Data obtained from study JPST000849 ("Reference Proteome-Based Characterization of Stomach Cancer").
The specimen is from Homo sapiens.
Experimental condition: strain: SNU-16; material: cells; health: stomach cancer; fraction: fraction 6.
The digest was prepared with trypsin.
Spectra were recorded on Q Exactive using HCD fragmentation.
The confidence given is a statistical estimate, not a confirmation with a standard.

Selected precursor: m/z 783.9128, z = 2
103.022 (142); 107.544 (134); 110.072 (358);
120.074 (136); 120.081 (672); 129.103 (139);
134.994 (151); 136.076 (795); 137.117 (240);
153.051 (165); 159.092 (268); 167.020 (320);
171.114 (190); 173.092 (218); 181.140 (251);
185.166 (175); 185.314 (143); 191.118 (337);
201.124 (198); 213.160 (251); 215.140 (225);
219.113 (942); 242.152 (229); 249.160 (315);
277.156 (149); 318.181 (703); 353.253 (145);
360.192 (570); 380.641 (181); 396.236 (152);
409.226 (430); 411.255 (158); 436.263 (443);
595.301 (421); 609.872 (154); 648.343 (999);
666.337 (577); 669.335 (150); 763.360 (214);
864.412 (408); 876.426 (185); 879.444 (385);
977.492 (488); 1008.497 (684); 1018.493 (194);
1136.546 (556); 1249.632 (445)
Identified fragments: 181.140 y1; 409.226 y4; 595.301 y5; 666.337 y6; 879.444 y8; 1008.497 y9; 1136.546 y10; 1249.632 y11; 219.113 b2; 318.181 b3; 191.118 a2; 171.114 internal AV; 185.166 internal VL-CO; 213.160 internal VL; 242.152 internal LQ; 120.081 imm F; 159.092 imm W
Candidate peptides:
1. FAVLQENVAWGNGR(+6) [firm]
Mods: a heavy SILAC label on R14 | Formula: C64[13C]6H105N21O20 | Calculated mass: 1565.8046 Da | Intensity explained: 48% | Cleavages seen: 9 of 13 | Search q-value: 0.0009 | Observed mass: 1565.811 Da | Order taken from the database: F1-A2, N7-V8, G11-G13